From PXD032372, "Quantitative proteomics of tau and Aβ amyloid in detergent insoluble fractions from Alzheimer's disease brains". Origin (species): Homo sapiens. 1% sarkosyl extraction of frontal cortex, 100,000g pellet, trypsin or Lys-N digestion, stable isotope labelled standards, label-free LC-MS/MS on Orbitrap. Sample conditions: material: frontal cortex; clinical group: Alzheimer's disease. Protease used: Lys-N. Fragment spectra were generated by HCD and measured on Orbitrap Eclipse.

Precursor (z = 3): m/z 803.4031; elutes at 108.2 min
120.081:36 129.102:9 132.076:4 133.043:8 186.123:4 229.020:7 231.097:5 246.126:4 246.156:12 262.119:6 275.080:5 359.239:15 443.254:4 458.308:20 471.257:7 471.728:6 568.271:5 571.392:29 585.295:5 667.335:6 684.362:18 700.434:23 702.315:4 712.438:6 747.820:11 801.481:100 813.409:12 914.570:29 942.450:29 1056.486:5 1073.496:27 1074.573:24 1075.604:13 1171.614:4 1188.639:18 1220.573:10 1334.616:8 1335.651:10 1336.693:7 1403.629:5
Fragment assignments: 246.156 y2 +RA | 359.239 y3 +L | 458.308 y4 +V | 571.392 y5 +L | 700.434 y6 +E | 801.481 y7 +T | 914.570 y8 +I | 1188.639 y10 +NC[+57.0215] | 471.257 b4 | 585.295 b5 +N | 684.362 b6 +V | 813.409 b7 +E | 942.450 b8 +E | 471.728 b8(2+) | 1073.496 b9 +M | 1220.573 b10 +F | 1334.616 b11 +N | 747.820 b12(2+) +C[+57.0215] | 1171.614 y10-NH3 | 568.271 b5-NH3 | 667.335 b6-NH3 | 231.097 int. TE | 262.119 int. FN | 275.080 int. NC[+57.0215] | 120.081 imm(F) | 133.043 imm(C(cam))
Leading candidate: KENVNVEEMFNC[+57.0215]ITELVLRA (firm)
Chemical formula: C103H170N28O34S2 | Intensity explained: 81% | Protein: Ras-related protein Rab-35 (RAB35, Q15286) | Measured neutral mass: 2407.187 Da | Residues whose order the peaks leave open: K1-V4, R19-A20